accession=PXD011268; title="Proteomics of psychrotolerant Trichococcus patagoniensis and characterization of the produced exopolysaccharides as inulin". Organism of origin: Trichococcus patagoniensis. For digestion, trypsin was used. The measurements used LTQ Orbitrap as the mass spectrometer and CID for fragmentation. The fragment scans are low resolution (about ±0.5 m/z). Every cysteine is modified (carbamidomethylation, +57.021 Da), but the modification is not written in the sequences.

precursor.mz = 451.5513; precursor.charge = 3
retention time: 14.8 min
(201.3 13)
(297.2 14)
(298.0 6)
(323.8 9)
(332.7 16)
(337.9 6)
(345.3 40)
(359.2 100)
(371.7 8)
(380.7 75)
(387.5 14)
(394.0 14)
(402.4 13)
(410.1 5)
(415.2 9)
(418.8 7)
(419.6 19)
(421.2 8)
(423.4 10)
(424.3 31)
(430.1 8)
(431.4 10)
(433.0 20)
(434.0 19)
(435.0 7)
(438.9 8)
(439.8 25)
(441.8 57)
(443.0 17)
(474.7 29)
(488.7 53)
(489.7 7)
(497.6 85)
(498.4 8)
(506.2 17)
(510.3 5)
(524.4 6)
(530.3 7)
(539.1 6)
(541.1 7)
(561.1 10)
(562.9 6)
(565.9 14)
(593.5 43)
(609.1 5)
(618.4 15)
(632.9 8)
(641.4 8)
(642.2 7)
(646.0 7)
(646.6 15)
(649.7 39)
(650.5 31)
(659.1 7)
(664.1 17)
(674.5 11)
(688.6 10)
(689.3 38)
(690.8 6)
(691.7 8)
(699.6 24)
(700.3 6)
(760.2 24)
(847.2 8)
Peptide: RPGSM[Dioxidation]GAASFPSR
Estimated confidence: 70%
Could also be: another sequence or form, probability 30%
Measured neutral mass: 1351.632 Da
Annotation:
(201.3 13) <unknown>
(297.2 14) <y5++>
(298.0 6) <unknown>
(323.8 9) <unknown>
(332.7 16) <y6++>
(337.9 6) <unknown>
(345.3 40) <b7++>
(359.2 100) <y3>
(371.7 8) <b8-H2O++>
(380.7 75) <b8++>
(387.5 14) <unknown>
(394.0 14) <unknown>
(402.4 13) <unknown>
(410.1 5) <unknown>
(415.2 9) <b9-H2O++>
(418.8 7) <unknown>
(419.6 19) <unknown>
(421.2 8) <unknown>
(423.4 10) <unknown>
(424.3 31) <b9++>
(430.1 8) <unknown>
(431.4 10) <unknown>
(433.0 20) <unknown>
(434.0 19) <unknown>
(435.0 7) <unknown>
(438.9 8) <unknown>
(439.8 25) <unknown>
(441.8 57) <unknown>
(443.0 17) <unknown>
(474.7 29) <unknown>
(488.7 53) <b10-H2O++>
(489.7 7) <unknown>
(497.6 85) <b10++>
(498.4 8) <unknown>
(506.2 17) <y4>
(510.3 5) <unknown>
(524.4 6) <unknown>
(530.3 7) <unknown>
(539.1 6) <unknown>
(541.1 7) <unknown>
(561.1 10) <b5>
(562.9 6) <unknown>
(565.9 14) <unknown>
(593.5 43) <y5>
(609.1 5) <unknown>
(618.4 15) <b6>
(632.9 8) <unknown>
(641.4 8) <unknown>
(642.2 7) <unknown>
(646.0 7) <unknown>
(646.6 15) <unknown>
(649.7 39) <unknown>
(650.5 31) <unknown>
(659.1 7) <unknown>
(664.1 17) <y6>
(674.5 11) <unknown>
(688.6 10) <unknown>
(689.3 38) <b7>
(690.8 6) <unknown>
(691.7 8) <unknown>
(699.6 24) <unknown>
(700.3 6) <unknown>
(760.2 24) <b8>
(847.2 8) <b9>